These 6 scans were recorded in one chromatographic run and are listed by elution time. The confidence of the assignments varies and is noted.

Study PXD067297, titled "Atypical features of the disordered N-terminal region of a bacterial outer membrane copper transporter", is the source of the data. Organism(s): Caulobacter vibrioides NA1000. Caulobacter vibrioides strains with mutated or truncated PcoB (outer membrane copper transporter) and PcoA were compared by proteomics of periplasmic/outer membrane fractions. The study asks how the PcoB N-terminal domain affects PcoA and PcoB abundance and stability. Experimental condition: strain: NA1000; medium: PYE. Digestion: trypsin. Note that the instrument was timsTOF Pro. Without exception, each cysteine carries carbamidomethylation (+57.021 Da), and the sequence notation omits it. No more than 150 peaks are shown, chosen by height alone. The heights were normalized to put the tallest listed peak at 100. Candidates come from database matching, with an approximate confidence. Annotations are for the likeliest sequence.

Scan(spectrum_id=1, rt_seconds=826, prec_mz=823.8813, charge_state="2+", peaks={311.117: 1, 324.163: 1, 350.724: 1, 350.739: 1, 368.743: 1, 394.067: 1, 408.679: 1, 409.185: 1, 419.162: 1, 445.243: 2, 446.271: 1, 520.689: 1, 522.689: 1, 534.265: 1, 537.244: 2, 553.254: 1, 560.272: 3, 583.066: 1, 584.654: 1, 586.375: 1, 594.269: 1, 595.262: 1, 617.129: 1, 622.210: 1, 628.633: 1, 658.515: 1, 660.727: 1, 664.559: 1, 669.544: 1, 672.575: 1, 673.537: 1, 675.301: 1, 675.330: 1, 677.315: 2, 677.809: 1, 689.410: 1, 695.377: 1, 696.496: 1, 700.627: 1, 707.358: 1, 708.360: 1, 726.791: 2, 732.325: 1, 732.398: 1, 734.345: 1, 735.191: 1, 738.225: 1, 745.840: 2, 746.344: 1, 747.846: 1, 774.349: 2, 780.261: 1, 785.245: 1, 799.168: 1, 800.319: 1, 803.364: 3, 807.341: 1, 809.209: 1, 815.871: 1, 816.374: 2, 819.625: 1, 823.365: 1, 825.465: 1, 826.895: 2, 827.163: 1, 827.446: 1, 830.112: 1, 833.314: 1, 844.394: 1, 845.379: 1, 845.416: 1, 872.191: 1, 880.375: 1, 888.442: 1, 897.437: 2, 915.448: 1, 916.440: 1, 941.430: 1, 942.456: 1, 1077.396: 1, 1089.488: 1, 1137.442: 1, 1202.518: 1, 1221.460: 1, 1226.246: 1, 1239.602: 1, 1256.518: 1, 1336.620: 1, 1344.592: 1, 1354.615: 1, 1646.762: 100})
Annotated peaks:
409.185,b4
537.244,b5
560.272,y5
594.269,b6
675.301,y6
677.315,y13++
707.358,b7
732.325,y7
745.840,y14++
746.344,y14++ M+1
774.349,y15++
803.364,y8
844.394,b8
897.437,b9-H2O
915.448,b9
1202.518,b12
1256.518,b13-NH3
1344.592,b14
1646.762,precursor
Best match: VGHDQGLHAGDDAAQR
Confidence: good
Elemental formula: C66H103N25O25
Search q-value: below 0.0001
From protein: Anti-anti sigma factor/receiver protein PhyR (phyR, A0A0H3CBZ6)

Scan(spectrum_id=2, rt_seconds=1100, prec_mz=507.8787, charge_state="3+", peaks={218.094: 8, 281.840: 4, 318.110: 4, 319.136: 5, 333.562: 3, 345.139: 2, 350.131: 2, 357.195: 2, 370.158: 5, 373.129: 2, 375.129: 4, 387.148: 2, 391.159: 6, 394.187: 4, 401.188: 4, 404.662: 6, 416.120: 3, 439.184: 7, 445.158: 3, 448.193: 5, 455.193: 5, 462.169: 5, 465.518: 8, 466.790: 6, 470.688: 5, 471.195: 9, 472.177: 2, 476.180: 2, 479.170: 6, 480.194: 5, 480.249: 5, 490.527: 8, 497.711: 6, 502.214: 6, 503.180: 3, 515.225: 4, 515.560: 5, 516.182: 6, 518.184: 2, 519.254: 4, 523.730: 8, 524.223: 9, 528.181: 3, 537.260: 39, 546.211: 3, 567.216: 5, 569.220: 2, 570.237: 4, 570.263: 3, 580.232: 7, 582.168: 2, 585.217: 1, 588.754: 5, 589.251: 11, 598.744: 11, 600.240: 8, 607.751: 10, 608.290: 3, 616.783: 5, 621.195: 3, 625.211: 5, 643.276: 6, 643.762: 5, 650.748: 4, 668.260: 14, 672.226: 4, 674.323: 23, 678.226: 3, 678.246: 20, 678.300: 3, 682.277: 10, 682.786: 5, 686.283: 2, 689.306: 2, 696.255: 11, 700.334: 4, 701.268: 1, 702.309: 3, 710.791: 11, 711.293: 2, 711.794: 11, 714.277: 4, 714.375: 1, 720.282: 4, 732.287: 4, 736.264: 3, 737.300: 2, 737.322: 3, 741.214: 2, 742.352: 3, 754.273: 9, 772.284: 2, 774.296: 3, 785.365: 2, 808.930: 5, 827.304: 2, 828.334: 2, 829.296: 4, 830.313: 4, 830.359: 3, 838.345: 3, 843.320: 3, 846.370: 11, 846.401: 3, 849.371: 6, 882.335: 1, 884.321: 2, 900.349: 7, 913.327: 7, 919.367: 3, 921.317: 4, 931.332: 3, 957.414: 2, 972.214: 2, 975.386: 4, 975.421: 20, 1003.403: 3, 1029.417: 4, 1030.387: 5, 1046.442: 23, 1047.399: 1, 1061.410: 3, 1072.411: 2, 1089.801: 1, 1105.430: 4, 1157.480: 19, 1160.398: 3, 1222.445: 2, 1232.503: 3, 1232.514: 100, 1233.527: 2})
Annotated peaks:
318.110,int. MGE
375.129,int. GMGE
387.148,int. GEAE
391.159,int. GFEG
445.158,int. EAED
471.195,int. HGFE
476.180,b5
480.249,y4
502.214,precursor-NH3+++
515.225,y10-NH3++
519.254,y5-H2O
523.730,y10++
537.260,y5
607.751,y12-H2O++
650.748,b13-H2O++
674.323,y6
682.277,y13++
710.791,y14++
711.293,y14++ M+1
830.313,b9-H2O
846.370,y8
957.414,y9-H2O
975.421,y9
1029.417,y10-NH3
1046.442,y10
1157.480,y11-H2O
1232.514,y12
1233.527,y12 M+1
Best match: TGMGEAEDGHGFEGK
Confidence: firm
Elemental formula: C62H92N18O25S
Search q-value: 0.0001
From protein: Fructose-1,6-bisphosphate aldolase (CCNA_03360, A0A0H3CBD8)

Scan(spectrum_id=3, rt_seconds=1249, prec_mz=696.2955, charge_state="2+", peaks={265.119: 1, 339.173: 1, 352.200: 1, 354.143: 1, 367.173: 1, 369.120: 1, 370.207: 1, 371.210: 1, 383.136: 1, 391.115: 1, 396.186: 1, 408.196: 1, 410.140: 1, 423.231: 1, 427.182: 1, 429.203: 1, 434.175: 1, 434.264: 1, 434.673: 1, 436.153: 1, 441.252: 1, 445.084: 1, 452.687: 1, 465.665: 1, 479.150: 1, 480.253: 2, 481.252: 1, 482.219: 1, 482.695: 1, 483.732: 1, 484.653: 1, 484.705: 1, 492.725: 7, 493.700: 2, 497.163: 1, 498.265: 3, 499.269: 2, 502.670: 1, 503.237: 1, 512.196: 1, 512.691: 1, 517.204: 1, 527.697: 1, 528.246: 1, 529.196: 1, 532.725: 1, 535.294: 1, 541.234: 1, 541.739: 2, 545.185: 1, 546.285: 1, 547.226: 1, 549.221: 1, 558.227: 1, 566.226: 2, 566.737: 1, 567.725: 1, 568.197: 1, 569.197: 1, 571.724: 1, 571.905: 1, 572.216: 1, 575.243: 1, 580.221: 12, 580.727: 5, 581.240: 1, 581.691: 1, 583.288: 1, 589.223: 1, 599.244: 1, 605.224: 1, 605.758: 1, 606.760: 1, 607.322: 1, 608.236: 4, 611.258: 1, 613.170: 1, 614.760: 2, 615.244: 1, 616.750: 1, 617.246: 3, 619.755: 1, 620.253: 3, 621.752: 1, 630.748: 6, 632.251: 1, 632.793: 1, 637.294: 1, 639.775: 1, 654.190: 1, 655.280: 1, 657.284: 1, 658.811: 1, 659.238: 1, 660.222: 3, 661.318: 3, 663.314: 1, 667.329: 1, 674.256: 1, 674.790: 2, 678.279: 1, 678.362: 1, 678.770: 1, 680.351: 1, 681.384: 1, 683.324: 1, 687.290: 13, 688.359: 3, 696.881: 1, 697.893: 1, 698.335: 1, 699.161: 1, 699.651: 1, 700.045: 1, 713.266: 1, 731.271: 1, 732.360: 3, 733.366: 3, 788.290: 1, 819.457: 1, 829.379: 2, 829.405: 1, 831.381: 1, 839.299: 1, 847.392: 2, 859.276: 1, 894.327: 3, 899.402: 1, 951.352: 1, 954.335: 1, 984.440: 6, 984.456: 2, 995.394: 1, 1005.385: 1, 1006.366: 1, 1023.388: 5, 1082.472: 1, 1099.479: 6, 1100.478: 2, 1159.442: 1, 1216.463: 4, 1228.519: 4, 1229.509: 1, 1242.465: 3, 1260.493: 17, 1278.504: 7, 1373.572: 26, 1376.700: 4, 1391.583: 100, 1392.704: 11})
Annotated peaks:
265.119,a2
352.200,y3-H2O
367.173,int. GAHT
370.207,y3
423.231,y4-H2O
441.252,y4
480.253,y5-H2O
481.252,y5-H2O M+1
483.732,y9-H2O++
492.725,y9++
497.163,int. EDHD
498.265,y5
499.269,y5 M+1
541.234,y10-H2O++
580.221,b10++
580.727,b10++ M+1
605.758,y11-H2O++
614.760,y11++
621.752,b11-H2O++
630.748,b11++
660.222,b5
661.318,y6
687.290,precursor-H2O++
731.271,b6
732.360,y7
829.379,y8-H2O
847.392,y8
894.327,b7
951.352,b8
984.456,y9
1099.479,y10
1100.478,y10 M+1
1159.442,b10
1228.519,y11
1242.465,b11-H2O
1260.493,b11
1391.583,precursor
Best match: YEDHDAYGAHTL
Confidence: firm
Elemental formula: C61H82N16O22
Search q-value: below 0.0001
From protein: Vitamin B12 receptor (CCNA_01826, A0A0H3C7I0)

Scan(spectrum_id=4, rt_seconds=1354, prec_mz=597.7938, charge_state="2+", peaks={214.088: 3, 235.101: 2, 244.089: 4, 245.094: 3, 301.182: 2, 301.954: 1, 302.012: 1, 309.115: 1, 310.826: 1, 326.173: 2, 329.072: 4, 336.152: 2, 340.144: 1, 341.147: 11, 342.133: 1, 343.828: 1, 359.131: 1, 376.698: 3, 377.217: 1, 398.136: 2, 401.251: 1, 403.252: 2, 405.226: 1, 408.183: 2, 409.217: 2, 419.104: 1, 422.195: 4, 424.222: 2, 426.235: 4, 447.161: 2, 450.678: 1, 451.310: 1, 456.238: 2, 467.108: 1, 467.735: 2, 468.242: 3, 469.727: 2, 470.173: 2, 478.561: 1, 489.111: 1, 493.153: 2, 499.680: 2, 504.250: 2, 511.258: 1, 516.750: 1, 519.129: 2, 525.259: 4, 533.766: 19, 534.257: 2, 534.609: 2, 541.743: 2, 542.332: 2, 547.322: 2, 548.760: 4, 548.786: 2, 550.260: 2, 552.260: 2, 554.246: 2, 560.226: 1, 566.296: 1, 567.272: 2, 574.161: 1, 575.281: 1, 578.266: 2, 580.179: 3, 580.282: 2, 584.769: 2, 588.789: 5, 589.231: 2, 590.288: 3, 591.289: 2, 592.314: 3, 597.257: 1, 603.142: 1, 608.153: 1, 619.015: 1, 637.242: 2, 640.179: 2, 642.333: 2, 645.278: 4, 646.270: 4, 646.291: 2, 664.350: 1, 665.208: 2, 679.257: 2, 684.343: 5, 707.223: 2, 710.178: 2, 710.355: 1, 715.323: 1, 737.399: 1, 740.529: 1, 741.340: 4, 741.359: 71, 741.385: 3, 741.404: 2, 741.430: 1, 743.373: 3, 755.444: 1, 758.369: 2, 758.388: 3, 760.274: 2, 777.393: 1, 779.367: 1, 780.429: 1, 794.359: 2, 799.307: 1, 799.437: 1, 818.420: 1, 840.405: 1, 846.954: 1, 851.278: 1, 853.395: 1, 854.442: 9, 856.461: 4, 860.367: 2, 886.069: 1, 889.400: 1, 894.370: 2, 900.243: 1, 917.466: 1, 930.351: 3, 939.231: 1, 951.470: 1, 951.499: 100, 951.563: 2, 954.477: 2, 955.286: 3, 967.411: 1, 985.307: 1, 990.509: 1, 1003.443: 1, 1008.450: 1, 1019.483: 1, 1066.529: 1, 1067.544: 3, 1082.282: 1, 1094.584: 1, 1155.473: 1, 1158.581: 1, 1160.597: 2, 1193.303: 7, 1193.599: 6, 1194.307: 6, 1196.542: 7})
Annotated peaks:
244.089,b3
326.173,int. DPI
341.147,b4
467.735,y9-NH3++
511.258,b6
525.259,y10-NH3++
533.766,y10++
550.260,int. PIGN[Ammonia-loss]GQ
588.789,precursor-H2O++
684.343,y6
741.359,y7
854.442,y8
889.400,b10-NH3
951.499,y9
1003.443,b11-NH3
1066.529,y10
Best match: GADPIGN[Ammonia-loss]GQLNR
Confidence: speculative
Alternative assignments: GADPIGNGQLN[Ammonia-loss]R - speculative; GADPIGNGQ[Ammonia-loss]LNR - speculative
Positional isomers that this scan does not fully resolve.

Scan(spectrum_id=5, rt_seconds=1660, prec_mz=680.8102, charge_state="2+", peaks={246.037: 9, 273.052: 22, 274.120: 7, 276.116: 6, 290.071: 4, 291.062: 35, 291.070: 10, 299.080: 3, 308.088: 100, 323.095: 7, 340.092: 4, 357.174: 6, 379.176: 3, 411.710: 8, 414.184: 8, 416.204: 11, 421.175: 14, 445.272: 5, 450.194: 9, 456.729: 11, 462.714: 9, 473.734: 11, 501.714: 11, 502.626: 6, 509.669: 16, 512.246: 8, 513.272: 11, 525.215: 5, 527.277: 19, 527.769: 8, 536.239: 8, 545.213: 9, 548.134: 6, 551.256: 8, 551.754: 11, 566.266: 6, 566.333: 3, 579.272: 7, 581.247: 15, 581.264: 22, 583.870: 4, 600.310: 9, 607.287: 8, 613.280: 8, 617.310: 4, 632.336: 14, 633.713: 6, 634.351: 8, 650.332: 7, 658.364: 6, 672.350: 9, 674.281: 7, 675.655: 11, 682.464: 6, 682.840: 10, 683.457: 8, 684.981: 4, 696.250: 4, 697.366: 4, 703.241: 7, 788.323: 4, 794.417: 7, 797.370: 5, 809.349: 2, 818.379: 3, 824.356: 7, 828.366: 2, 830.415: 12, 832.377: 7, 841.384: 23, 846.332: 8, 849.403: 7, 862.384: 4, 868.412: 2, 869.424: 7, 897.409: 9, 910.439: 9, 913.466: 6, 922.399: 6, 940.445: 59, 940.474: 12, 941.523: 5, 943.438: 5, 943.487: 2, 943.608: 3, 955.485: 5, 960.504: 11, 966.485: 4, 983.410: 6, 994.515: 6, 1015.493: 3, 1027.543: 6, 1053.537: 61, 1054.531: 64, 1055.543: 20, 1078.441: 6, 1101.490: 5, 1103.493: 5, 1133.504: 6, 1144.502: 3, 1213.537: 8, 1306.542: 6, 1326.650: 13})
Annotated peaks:
308.088,y2
357.174,b4
421.175,y3
527.277,b10++
581.264,b6
607.287,b11++
841.384,b8
940.445,b9
1053.537,b10
1054.531,b10 M+1
1055.543,b10 M+2
Best match: IGADHSPYVICE
Confidence: firm
Elemental formula: C59H89N15O20S
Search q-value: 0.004
From protein: NeuB-family N-acetylneuraminate synthase (CCNA_02961, A0A0H3CBW2)

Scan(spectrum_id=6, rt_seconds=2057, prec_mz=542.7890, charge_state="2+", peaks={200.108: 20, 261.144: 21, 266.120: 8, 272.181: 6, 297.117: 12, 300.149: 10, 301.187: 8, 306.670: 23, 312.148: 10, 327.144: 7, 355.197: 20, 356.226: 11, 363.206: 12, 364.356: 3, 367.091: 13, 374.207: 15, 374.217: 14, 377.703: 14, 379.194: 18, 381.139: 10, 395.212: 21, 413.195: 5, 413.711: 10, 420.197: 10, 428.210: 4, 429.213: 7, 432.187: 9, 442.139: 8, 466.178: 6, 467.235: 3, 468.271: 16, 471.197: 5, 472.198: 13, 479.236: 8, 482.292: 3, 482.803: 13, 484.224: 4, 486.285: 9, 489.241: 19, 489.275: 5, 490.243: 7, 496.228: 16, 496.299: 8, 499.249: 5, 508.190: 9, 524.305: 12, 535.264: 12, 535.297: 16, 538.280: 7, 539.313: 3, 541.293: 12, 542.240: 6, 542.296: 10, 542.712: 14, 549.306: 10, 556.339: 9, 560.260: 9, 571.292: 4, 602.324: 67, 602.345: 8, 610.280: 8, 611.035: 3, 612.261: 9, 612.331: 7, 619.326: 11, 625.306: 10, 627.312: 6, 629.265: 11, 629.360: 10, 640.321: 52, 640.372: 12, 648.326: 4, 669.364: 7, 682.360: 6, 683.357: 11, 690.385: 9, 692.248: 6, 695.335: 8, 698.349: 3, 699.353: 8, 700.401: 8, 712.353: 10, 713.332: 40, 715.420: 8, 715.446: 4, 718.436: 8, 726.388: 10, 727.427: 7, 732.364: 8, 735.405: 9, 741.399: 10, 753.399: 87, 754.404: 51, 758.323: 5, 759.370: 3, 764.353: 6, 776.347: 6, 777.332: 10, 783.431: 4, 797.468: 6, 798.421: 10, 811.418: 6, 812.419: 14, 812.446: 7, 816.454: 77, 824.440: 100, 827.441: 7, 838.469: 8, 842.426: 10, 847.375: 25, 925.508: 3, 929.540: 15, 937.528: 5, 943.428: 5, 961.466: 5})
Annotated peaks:
261.144,y2
413.195,b4
484.224,b5
640.321,b7
735.405,b8-H2O
753.399,b8
754.404,b8 M+1
824.440,b9
937.528,b10
Best match: FGHAAGVIALE
Confidence: firm
Elemental formula: C50H77N13O14
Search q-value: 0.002
From protein: DUF484 domain-containing protein (CCNA_00350, A0A0H3C6L2)